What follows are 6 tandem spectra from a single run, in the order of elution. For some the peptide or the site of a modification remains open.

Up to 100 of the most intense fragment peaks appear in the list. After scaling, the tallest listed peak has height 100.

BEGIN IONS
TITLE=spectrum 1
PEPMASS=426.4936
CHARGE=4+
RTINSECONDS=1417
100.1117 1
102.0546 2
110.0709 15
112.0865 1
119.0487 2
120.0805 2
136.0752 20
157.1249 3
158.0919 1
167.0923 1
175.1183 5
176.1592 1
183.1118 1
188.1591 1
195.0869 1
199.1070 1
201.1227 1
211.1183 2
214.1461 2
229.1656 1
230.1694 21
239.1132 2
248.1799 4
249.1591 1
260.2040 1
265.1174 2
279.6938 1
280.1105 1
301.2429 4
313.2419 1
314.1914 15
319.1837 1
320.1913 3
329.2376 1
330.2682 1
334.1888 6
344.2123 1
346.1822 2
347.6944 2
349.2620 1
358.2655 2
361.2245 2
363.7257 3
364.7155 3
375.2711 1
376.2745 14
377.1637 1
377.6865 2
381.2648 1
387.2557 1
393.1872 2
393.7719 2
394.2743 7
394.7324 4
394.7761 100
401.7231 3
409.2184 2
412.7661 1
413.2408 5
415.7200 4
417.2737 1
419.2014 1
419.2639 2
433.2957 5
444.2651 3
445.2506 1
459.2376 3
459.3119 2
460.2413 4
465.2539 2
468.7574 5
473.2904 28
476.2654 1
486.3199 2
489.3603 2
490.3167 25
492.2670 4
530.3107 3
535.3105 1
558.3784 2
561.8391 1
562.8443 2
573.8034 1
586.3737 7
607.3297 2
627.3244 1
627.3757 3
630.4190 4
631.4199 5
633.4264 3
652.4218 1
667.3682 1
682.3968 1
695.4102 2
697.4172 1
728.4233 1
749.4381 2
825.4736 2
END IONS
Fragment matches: none made
Likeliest peptide: not identified

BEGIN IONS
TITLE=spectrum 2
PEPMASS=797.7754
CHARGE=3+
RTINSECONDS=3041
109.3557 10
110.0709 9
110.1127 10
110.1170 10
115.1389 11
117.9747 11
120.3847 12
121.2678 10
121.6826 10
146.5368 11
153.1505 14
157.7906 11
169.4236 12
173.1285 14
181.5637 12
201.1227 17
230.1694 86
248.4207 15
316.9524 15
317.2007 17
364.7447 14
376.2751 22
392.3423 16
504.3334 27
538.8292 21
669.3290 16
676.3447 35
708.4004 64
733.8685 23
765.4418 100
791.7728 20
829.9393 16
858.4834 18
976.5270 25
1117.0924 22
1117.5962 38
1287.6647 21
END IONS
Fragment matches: none made
Likeliest peptide: none found

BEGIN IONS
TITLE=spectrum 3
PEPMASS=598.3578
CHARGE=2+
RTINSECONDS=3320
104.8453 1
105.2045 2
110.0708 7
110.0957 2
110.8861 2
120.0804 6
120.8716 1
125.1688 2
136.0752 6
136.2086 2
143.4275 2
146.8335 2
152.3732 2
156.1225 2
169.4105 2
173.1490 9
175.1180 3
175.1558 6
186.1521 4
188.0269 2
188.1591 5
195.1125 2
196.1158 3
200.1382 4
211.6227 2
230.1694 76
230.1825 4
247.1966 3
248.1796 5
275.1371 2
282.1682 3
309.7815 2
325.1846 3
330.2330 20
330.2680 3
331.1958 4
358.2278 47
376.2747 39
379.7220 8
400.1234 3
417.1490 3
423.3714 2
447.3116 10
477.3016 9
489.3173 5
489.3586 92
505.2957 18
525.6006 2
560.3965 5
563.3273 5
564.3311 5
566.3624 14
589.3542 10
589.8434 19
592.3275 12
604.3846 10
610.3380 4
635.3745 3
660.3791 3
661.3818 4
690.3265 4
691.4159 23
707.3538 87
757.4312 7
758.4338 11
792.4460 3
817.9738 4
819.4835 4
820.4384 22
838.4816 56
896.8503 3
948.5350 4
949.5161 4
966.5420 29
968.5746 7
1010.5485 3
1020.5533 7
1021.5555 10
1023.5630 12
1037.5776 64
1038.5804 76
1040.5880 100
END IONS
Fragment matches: none made
Likeliest peptide: none found

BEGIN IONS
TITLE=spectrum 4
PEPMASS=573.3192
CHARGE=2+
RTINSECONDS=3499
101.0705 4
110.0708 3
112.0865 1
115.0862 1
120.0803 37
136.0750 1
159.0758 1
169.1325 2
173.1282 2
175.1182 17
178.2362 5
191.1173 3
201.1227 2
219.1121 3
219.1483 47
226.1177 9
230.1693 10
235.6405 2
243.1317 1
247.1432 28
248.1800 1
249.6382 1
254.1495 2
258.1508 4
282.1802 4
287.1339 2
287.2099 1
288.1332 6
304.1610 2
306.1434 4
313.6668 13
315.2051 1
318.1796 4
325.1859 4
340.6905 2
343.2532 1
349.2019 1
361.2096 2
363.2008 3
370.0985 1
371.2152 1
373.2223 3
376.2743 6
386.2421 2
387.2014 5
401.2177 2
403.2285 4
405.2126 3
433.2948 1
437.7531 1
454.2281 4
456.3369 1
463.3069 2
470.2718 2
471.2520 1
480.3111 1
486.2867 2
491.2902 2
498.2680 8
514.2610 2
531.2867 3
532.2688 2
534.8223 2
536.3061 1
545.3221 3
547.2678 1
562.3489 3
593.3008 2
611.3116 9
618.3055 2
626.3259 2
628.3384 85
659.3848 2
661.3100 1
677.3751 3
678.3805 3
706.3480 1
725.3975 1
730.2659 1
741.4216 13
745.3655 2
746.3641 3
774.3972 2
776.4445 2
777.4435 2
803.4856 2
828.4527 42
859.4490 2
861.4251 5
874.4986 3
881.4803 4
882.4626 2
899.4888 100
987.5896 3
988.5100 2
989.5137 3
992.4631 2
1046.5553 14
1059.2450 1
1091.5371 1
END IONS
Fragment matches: none made
Likeliest peptide: no confident match

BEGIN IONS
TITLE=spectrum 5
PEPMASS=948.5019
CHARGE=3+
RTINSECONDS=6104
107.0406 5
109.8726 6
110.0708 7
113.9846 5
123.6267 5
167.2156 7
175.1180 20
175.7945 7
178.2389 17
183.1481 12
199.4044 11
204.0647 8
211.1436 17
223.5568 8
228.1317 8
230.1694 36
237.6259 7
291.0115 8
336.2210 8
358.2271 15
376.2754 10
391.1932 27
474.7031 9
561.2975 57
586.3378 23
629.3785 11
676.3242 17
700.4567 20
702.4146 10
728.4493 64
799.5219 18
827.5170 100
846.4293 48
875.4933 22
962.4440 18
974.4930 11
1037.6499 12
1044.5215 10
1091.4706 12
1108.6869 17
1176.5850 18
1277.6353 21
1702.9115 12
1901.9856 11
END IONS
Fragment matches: none made
Likeliest peptide: no peptide assigned

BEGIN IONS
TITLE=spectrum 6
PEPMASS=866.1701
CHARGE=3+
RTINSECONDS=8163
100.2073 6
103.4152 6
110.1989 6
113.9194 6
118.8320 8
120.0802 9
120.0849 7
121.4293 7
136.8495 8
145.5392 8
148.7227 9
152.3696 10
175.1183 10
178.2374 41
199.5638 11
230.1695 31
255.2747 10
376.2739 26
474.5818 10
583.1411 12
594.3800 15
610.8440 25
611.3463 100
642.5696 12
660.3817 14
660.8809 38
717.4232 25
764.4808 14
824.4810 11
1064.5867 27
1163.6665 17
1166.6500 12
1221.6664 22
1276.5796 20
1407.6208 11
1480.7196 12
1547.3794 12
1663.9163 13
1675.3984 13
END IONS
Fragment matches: none made
Likeliest peptide: not identified

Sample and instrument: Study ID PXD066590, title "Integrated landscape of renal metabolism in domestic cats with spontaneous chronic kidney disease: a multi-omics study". Sample origin: Felis catus. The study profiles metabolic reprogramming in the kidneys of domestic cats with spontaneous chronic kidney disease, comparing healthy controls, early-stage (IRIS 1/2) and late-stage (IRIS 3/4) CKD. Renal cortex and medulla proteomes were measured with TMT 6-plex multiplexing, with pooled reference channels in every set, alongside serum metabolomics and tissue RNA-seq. The sample: material: kidney cortex. Cleavage enzyme: trypsin. Instrument used: Orbitrap Fusion Lumos.